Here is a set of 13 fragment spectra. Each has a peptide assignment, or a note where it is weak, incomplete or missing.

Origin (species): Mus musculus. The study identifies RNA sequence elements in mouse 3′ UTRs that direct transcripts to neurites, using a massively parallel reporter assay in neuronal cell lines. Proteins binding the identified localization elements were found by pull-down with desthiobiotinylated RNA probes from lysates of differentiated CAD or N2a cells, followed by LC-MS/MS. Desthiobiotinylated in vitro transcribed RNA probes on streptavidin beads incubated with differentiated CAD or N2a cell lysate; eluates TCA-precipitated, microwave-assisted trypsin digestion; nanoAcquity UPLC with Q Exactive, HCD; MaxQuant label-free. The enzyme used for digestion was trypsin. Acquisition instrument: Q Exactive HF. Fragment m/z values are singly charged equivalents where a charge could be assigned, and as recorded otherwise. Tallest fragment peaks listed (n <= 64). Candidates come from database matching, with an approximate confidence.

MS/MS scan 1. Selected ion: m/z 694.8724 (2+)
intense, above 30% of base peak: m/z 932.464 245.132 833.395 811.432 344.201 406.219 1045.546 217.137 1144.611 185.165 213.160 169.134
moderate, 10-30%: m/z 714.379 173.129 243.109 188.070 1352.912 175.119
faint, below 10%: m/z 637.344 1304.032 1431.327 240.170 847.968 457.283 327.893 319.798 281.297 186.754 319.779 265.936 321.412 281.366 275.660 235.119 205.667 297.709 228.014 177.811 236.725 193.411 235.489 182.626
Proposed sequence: LMVLVNNVEMAR
Confidence: fairly high
PTMs: none; Formula: C59H105N17O17S2; Bond coverage: 5 of 11; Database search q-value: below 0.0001; Organism: Mus musculus; Observed mass: 1387.730 Da
Peaks accounted for: 175.119 = y1 | 833.395 = y7 | 932.464 = y8 | 1045.546 = y9 | 1144.611 = y10 | 245.132 = b2 | 344.201 = b3 | 457.283 = b4 | 217.137 = a2 | 185.165 = int VL-CO | 213.160 = int VL

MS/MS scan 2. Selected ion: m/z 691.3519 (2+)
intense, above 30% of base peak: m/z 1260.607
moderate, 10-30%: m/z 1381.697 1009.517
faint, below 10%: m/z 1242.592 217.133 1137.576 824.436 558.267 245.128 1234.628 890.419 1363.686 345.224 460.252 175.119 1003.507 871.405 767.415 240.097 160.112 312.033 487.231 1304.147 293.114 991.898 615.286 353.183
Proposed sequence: MLGADAVVQGHAGR
Confidence: low
Observed mass: 1380.689 Da
Peaks accounted for: 175.119 = y1 | 1009.517 = y10 | 1137.576 = y12 | 245.128 = b2 | 217.133 = a2 | 1381.697 = prec

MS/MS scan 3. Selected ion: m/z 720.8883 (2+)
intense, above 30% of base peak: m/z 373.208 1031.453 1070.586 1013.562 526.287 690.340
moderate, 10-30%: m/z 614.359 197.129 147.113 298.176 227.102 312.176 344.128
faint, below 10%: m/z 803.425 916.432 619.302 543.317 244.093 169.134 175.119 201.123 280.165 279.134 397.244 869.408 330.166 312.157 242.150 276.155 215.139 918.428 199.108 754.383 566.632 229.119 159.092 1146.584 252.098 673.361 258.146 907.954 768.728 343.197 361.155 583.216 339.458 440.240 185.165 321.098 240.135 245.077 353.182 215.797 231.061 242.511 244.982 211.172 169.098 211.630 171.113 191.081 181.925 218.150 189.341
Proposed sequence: AGIEGPLLASEVER
Confidence: high
PTMs: none; Formula: C62H105N17O22; Bond coverage: 7 of 13; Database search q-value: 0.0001; Organism: Mus musculus; Observed mass: 1439.762 Da
Peaks accounted for: 175.119 = y1 | 619.302 = y5 | 690.340 = y6 | 803.425 = y7 | 1013.562 = y9 | 1070.586 = y10 | 242.150 = b3 | 353.182 = b4-H2O

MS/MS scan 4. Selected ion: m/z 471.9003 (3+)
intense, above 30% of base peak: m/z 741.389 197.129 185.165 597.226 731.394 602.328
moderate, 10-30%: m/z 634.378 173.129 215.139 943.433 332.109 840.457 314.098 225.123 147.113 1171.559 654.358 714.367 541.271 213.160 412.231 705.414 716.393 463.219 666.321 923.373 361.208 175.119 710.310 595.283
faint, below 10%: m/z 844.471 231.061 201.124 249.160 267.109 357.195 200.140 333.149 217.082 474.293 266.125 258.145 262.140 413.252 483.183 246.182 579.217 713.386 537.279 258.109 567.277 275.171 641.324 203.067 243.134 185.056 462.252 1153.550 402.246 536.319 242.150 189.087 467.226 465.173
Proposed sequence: ELDDTVSLEHQK
Confidence: high
PTMs: none; Formula: C59H96N16O24; Bond coverage: 8 of 11; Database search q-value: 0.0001; Organism: Mus musculus; Observed mass: 1412.679 Da
Peaks accounted for: 147.113 = y1 | 275.171 = y2 | 412.231 = y3 | 541.271 = y4 | 654.358 = y5 | 741.389 = y6 | 840.457 = y7 | 1171.559 = y10 | 243.134 = b2 | 258.145 = y2-NH3 | 462.252 = y8-H2O(2+) | 1153.550 = y10-H2O | 225.123 = b2-H2O | 215.139 = a2 | 314.098 = int DDT-H2O | 332.109 = int DDT | 467.226 = int SLEH

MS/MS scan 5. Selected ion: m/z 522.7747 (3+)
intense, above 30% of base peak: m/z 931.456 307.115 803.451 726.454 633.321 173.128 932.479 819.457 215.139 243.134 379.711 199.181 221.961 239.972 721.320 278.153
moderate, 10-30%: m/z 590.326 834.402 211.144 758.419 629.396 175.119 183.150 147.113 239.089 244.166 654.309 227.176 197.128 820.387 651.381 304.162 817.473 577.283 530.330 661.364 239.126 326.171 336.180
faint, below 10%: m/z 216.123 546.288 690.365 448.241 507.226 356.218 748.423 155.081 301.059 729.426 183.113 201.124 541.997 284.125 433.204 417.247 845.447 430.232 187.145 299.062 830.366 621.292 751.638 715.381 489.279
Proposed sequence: none found
Observed mass: 1565.302 Da

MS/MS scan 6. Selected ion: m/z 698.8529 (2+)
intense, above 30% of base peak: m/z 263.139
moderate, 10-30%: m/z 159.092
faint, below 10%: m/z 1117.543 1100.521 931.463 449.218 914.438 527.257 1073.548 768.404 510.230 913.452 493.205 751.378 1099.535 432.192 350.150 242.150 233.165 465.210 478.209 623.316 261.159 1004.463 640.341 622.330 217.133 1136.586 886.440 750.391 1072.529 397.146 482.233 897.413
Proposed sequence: no peptide assigned
Observed mass: 1395.691 Da

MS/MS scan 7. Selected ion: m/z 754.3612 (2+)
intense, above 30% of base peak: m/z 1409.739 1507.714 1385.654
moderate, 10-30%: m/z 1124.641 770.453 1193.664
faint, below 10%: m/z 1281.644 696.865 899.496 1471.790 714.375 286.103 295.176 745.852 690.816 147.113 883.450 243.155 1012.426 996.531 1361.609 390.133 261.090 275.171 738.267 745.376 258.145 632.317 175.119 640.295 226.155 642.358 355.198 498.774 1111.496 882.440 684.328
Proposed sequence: unknown
Observed mass: 1506.708 Da

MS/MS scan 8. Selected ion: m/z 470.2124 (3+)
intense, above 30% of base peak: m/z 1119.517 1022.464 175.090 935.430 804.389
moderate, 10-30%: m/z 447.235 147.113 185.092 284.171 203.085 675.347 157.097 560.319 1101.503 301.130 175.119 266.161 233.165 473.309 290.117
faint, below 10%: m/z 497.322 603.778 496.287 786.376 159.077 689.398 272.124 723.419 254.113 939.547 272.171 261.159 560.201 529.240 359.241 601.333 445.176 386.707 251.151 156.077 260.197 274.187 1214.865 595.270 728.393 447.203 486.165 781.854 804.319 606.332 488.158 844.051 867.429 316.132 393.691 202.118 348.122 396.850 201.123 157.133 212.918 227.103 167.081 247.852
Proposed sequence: not identified
Observed mass: 1407.615 Da

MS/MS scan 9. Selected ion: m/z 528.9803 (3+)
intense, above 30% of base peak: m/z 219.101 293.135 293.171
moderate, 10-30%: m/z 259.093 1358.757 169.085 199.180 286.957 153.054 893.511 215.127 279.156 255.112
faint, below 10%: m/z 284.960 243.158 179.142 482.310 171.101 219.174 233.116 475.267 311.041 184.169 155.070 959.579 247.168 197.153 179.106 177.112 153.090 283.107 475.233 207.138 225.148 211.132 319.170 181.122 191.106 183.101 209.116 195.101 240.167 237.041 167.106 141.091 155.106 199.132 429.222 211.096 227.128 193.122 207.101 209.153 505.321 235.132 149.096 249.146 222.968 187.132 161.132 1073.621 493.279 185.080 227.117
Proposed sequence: no peptide assigned
Observed mass: 1583.919 Da

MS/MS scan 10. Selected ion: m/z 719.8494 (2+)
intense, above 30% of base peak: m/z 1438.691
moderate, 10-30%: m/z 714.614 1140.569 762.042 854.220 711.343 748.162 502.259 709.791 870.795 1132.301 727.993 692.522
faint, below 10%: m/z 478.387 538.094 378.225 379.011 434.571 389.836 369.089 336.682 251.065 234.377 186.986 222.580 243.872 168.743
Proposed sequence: [+42.0106]-MQPAEPQLEEPK
Confidence: low
Observed mass: 1437.684 Da
Peaks accounted for: 502.259 = y4 | 711.343 = prec-NH3(2+) | 1438.691 = prec

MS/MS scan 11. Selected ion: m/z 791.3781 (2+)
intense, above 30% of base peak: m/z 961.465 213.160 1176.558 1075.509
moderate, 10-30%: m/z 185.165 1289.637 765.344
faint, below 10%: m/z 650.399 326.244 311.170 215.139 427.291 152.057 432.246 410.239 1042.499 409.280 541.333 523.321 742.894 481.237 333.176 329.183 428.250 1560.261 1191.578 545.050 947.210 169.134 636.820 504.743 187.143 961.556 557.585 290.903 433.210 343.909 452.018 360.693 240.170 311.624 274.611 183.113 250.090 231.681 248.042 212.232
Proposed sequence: not identified
Observed mass: 1580.742 Da

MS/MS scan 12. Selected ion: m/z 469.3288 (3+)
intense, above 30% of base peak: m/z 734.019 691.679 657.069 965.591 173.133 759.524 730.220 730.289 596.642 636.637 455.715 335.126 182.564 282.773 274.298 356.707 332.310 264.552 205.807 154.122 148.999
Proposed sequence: unassigned
Observed mass: 1404.965 Da

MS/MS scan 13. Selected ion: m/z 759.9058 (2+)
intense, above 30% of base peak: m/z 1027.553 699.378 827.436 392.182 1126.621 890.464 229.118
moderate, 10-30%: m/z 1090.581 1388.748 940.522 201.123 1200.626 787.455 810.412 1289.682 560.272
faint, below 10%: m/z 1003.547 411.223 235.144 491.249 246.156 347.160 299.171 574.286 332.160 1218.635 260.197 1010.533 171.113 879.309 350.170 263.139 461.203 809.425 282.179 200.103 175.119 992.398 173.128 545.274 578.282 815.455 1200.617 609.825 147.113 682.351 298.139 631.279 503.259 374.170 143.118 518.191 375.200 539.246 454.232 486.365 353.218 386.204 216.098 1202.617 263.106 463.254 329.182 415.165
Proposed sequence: none found
Observed mass: 1517.797 Da